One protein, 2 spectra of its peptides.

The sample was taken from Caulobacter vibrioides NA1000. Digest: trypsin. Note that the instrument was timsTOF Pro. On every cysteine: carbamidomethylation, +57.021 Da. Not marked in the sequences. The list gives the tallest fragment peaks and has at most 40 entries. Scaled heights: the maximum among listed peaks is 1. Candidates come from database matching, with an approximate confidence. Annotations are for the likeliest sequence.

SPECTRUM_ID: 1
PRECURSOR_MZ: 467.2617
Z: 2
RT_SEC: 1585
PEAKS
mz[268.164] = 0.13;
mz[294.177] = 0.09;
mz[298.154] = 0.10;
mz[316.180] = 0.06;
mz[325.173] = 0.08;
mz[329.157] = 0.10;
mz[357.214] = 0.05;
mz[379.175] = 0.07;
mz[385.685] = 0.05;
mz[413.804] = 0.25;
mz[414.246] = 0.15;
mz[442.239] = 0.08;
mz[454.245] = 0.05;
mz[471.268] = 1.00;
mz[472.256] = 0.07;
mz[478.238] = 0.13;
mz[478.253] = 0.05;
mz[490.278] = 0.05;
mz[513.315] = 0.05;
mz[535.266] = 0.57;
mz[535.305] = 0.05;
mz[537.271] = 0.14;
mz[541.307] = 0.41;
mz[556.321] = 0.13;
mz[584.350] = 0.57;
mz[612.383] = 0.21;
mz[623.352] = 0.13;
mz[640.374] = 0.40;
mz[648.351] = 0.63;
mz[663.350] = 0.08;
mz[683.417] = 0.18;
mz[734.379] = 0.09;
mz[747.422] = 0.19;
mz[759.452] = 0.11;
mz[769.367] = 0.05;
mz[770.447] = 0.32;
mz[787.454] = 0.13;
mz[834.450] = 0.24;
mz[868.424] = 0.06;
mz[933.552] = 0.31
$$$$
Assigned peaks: y3 at 379.18, y4 at 478.24, y5 at 535.27, y6 at 648.35, y7 at 747.42, y8 at 834.45, y4-CH4SO at 414.25, y5-CH4SO at 471.27, y6-CH4SO at 584.35, y7-CH4SO at 683.42, y8-CH4SO at 770.45, b3-H2O at 268.16, int. SVIG at 357.21
Suggested sequence: VSVIGVGM(+15.99)R
Reliability: 99%
Likely co-fragmented peptide: RGDIVVFK (2+, m/z 467.28): b3 at 329.16, b4 at 442.24, b5 at 541.31, b6 at 640.37

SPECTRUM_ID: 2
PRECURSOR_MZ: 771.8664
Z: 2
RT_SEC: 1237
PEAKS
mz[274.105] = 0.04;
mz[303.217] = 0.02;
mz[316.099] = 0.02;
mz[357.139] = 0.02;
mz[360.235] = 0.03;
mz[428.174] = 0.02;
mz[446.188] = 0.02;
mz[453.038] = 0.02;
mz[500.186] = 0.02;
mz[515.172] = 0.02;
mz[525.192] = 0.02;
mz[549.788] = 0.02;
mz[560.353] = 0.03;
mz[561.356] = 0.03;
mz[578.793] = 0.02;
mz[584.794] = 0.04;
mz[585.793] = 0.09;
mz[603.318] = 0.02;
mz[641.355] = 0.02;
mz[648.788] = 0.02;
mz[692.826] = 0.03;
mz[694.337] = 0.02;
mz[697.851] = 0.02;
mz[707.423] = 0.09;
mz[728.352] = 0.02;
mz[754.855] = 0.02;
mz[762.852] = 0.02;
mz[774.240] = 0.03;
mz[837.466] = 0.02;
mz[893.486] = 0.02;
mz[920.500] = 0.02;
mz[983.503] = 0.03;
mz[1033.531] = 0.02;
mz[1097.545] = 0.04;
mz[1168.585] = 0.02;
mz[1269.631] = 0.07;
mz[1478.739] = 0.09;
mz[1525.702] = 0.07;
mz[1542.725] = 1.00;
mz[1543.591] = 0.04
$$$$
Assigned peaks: y2 at 303.22, y3 at 360.24, y5 at 560.35, y6 at 707.42, y8 at 983.50, y9 at 1097.55, y10 at 1168.59, y10 2+ at 584.79, y11 at 1269.63, y12 2+ at 692.83, y13 2+ at 728.35, b3 at 274.11, b5 at 446.19, b4-H2O at 357.14, b5-H2O at 428.17, p at 1542.73
Suggested sequence: SADTANM(+15.99)EFTVGKR
Reliability: 99%

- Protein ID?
  Aspartokinase (CCNA_00886, A0A0H3C6R1).

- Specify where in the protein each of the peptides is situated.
  SADTANMEFTVGKR (309-322), VSVIGVGMR (352-360).

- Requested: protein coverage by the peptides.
  The coverage comes to 23 of 415 residues, or 6%.